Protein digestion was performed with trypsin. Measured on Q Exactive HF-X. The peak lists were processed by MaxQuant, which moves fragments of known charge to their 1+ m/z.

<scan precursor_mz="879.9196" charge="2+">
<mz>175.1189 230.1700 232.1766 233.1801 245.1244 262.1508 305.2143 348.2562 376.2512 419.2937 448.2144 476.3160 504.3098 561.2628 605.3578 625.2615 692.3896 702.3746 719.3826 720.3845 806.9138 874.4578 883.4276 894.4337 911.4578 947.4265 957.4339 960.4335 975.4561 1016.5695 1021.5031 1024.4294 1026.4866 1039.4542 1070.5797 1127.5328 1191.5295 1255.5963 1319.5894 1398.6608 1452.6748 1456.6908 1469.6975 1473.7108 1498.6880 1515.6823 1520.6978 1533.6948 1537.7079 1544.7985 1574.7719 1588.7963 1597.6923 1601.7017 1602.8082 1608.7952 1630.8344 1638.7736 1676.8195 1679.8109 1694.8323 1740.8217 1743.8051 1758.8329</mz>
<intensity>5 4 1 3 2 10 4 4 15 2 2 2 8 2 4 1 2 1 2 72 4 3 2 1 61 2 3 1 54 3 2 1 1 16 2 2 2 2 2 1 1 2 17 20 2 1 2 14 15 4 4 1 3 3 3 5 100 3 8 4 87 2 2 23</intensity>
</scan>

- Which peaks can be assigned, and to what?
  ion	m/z
y(1)	175.1189
y(2)	262.1508
y(5)	625.2615
y(9)	1039.4542
b(1)	376.2512
b(2)	504.3098
b(3)	605.3578
b(4)	720.3845
b(6)	874.4578
b(7)	1021.5031
y(2)-NH3	245.1244
y(5)-CH4SO	561.2628
y(9)-CH4SO	975.4561
y(11)-CH4SO	1191.5295
y(12)-CH4SO	1319.5894
b(4)-H2O	702.3746
b(8)-CH4SO	1070.5797
a(1)	348.2562
a(2)	476.3160
a(4)	692.3896
p	1758.8329
cleaved tag	305.2143

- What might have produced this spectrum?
  [TMTpro]-AQTDPGM[Oxidation]ISM[Oxidation]ESR
Est. probability: 99%

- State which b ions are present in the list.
  b1, b2, b3, b4, b6 and b7.

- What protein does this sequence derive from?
  Synaptopodin-2 (SYNPO2, A0A9F2R280), residues 1246 to 1258.

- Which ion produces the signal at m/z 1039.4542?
  m/z 1039.4542, ion y(9), the last 9 residues (PGMISMESR), charge 1+.

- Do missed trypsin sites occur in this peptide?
  No, none.